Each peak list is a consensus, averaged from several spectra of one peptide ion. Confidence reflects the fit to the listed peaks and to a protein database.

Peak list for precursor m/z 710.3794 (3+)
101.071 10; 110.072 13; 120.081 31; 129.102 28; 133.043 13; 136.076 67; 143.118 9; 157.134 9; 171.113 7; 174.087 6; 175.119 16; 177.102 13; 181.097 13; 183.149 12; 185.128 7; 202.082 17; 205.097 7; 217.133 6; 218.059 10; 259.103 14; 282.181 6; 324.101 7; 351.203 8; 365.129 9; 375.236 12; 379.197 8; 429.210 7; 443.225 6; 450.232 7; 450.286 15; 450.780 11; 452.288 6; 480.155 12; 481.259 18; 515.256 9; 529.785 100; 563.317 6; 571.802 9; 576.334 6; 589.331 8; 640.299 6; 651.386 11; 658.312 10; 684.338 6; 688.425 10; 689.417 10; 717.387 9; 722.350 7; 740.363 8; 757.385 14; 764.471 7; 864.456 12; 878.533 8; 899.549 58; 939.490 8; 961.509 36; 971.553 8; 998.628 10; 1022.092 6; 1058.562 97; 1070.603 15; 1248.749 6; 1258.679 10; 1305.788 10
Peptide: NSGLASQVISLPPF[Deamidated]QVDLSR - 0.99
PTMs: deamidation on F14 | Bonds covered: 9 of 19 | Species: Escherichia coli | Order taken from the database: N1-S2, L4-A5, S6-Q7, I9-F14, V16-D17, L18-S19
Identified fragments:
- 120.081: Imm-F
- 202.082: b2+
- 175.119: y1+
- 757.385: b8+
- 259.103: b3+
- 375.236: y3+
- 101.071: Imm-Q
- 658.312: b7+
- 717.387: y6+
- 939.490: b10-H2O+
- 589.331: y5+
- 740.363: b8-NH3+
- 174.087: a2+
- 443.225: b5+
- 640.299: b7-H2O+

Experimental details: The material is from Escherichia coli. These are HCD spectra.